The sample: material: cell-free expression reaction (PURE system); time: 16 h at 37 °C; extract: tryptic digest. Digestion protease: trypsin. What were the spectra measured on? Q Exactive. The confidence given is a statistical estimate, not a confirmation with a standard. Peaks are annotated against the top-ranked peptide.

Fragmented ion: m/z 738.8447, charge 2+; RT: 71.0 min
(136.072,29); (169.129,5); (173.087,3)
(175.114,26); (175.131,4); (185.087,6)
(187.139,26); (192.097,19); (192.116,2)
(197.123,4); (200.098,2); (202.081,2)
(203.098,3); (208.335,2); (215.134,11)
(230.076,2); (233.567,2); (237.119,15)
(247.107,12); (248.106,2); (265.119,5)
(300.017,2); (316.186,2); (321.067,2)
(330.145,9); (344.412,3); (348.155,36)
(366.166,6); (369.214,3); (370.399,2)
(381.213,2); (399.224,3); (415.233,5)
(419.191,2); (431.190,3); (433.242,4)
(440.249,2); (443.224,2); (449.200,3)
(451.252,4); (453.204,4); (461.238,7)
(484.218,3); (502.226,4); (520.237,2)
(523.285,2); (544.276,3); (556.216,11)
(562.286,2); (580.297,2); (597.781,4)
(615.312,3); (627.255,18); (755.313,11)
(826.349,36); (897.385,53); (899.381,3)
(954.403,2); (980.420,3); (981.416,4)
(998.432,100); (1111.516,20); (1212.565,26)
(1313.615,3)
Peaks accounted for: y(3) (453.204); y(4) (556.216); y(5) (627.255); y(6) (755.313); y(7) (826.349); y(8) (897.385); y(8)++ (449.200); y(9) (998.432); y(10) (1111.516); y(11) (1212.565); y(12) (1313.615); b(2) (265.119); b(3) (366.166); b(5) (580.297); y(9)-H2O (980.420); y(9)-NH3 (981.416); y(11)-H2O++ (597.781); b(2)-H2O (247.107); b(3)-H2O (348.155); b(4)-H2O (461.238); b(5)-H2O (562.286); a(2) (237.119); int. TTI (316.186)
Rank 1: YTTITAAQACYDR (near certain)
Modified residues: none
Molecular formula: C63H97N17O22S
Calculated mass: 1475.6715 Da
Precursor mass error: +2.3 ppm
Share of listed intensity explained: 64%
From protein: DNA polymerase (2, P03680)
Residues: 439-451
Neutral mass: 1475.675 Da
Residues the ladder does not order: Y11-R13